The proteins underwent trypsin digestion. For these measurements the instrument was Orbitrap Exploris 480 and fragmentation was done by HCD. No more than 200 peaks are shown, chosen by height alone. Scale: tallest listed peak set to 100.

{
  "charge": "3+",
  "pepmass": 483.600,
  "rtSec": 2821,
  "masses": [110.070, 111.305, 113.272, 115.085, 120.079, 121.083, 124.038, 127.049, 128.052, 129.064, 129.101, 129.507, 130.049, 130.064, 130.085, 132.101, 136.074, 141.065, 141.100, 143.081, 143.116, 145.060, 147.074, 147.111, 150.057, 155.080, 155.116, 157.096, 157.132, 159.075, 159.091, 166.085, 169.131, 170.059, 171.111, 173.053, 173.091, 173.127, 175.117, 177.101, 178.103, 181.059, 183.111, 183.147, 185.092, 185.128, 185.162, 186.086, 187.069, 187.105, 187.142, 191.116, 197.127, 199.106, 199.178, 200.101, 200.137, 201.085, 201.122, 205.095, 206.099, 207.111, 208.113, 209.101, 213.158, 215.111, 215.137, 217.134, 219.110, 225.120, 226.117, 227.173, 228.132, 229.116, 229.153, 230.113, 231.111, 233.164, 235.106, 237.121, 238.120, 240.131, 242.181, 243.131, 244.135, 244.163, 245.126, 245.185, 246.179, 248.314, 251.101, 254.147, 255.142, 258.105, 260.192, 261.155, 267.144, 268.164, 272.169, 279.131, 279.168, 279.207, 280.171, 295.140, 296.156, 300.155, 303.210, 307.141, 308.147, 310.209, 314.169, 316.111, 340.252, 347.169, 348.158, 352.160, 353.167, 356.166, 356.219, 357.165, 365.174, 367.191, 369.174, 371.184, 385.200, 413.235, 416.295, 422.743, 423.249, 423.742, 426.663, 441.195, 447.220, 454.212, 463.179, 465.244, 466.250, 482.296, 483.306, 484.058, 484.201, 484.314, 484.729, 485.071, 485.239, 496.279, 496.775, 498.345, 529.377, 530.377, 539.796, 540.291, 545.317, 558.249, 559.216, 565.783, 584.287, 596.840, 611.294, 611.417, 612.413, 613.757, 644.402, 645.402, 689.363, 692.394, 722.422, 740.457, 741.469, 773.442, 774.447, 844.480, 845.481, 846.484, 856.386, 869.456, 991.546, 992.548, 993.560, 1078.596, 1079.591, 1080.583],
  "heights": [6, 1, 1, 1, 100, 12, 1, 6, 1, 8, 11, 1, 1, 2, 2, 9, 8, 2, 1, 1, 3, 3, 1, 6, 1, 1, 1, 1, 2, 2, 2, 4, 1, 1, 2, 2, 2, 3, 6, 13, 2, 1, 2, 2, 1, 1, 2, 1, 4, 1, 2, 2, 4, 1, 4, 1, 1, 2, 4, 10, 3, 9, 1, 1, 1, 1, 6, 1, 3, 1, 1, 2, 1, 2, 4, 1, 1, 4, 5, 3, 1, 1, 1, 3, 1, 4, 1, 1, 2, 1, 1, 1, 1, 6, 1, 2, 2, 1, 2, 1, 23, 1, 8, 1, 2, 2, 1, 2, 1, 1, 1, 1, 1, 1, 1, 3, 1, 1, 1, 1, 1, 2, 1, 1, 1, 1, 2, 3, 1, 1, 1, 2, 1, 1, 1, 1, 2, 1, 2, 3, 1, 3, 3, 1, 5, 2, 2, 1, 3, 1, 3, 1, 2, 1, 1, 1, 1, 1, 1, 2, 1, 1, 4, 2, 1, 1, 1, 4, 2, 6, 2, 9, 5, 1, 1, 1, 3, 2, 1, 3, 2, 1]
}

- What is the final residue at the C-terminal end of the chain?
  That is arginine (R).

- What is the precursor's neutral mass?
  Computed: 1447.778 Da. Method: (m/z − 1.00728) × 3.

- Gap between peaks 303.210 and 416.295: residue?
  The residue mass of leucine or isoleucine (L/I) is 113.084, which matches the gap of 113.085.

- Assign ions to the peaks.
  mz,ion
120.08,immonium F
121.08,immonium F+i
129.06,b2
175.12,y1
200.14,y3-NH3²⁺
230.11,a3
258.11,b3
300.16,internal GEL
303.21,y2
316.11,internal AED
371.18,b4
416.30,y3
422.74,y7²⁺
423.25,y7²⁺+i
463.18,internal FAED
496.28,y8²⁺
529.38,y4
530.38,y4+i
539.80,y9²⁺
644.40,y5
645.40,y5+i
689.36,y12²⁺
773.44,y6
774.45,y6+i
844.48,y7
845.48,y7+i
846.48,y7+2i
991.55,y8
992.55,y8+i

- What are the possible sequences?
  1. AGELSFAEDLLKR, good